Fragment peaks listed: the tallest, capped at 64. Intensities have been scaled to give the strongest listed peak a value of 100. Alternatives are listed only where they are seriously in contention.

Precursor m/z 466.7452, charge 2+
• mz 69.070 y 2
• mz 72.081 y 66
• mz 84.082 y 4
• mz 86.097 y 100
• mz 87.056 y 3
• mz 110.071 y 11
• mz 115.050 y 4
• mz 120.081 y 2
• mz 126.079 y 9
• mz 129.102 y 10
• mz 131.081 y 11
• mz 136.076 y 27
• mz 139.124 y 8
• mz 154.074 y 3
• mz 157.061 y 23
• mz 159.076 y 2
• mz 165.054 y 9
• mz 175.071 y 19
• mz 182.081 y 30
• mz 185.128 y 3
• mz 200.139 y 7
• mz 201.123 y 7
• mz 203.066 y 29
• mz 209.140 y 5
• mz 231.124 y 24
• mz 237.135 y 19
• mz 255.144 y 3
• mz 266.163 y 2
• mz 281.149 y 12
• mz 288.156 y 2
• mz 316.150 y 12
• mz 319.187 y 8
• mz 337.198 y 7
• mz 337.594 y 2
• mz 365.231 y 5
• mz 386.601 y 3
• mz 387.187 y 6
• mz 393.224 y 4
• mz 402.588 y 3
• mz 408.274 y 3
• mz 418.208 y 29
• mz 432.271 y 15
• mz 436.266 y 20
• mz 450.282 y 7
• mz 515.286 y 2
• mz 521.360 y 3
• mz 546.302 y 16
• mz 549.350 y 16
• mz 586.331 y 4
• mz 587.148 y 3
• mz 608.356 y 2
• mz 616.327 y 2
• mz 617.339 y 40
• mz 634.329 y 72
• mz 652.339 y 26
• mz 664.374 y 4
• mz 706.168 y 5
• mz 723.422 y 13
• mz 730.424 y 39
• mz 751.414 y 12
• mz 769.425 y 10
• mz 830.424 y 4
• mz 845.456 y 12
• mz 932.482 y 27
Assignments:
- V immonium, 72.08
- K-NH3 immonium, 84.08
- L/I immonium, 86.10
- H immonium, 110.07
- Y immonium, 136.08
- a2, 175.07
- y1, 182.08
- internal IA, 185.13
- internal AK, 200.14
- b2, 203.07
- internal HV-CO, 209.14
- internal HV, 237.14
- internal KH, 266.16
- y2, 281.15
- a3, 288.16
- b3, 316.15
- internal AKH, 337.20
- internal KHV, 365.23
- b4, 387.19
- y3, 418.21
- internal AKHV, 436.27
- internal IAKH, 450.28
- b5, 515.29
- y4, 546.30
- y5, 617.34
- b6-H2O, 634.33
- b6, 652.34
- y6, 730.42
- b7, 751.41
- y7, 845.46
- precursor, 932.48
Best match: SDIAKHVY (99%)
Theoretical neutral mass: 931.4763 Da
Precursor mass error: -0.5 ppm
Explained intensity: 75%
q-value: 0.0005
Species: Homo sapiens
Precursor neutral mass: 931.476 Da
Residues whose order the peaks leave open: none

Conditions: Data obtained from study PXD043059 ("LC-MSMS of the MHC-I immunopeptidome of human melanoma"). The sample was taken from Homo sapiens. Sample conditions: extract: MHC class I immunoprecipitated peptides. The peptides went into the measurement without being digested by a protease. MS used: orbitrap.